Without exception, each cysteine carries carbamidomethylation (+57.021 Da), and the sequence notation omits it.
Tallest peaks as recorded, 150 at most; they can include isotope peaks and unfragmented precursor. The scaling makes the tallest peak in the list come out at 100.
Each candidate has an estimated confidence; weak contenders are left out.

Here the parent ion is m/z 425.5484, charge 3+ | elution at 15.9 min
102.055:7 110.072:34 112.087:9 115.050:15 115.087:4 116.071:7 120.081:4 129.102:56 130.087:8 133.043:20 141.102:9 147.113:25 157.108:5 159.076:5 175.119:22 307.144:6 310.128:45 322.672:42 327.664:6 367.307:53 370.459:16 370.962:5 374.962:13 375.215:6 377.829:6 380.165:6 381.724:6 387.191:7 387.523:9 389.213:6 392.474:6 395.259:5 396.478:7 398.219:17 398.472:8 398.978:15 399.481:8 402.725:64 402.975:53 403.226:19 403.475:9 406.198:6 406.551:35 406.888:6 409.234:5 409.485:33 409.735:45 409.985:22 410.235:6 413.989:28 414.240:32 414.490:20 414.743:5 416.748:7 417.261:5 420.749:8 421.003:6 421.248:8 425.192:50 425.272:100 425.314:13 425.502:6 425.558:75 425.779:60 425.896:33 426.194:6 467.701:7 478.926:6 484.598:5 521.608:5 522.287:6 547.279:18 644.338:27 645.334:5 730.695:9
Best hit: ASK(+114.04)TEPSANQK
Confidence: fairly confident, 90%
Monoisotopic mass: 1273.6262 Da | Precursor error: -2.2 ppm | Intensity explained: 14% | Cleavages seen: 6 of 10 | Precursor neutral mass: 1273.623 Da | Order taken from the database: A1-S2, K3-T4, S7-A8, N9-Q10
Peak annotations: 147.113 is y1+ | 389.213 is y3+ | 547.279 is y5+ | 644.338 is y6+ | 322.672 is y6++ | 387.191 is y7++ | 159.076 is b2+ | 129.102 is y1-H2O+ | 130.087 is y1-NH3+ | 102.055 is immonium E

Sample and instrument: organism=Mus musculus. Sample conditions: material: macrophages; treatment: interleukin-4; extract: K-ε-GG ubiquitin remnant peptide enrichment. Protease: trypsin. MS/MS on Q Exactive, fragmentation by HCD.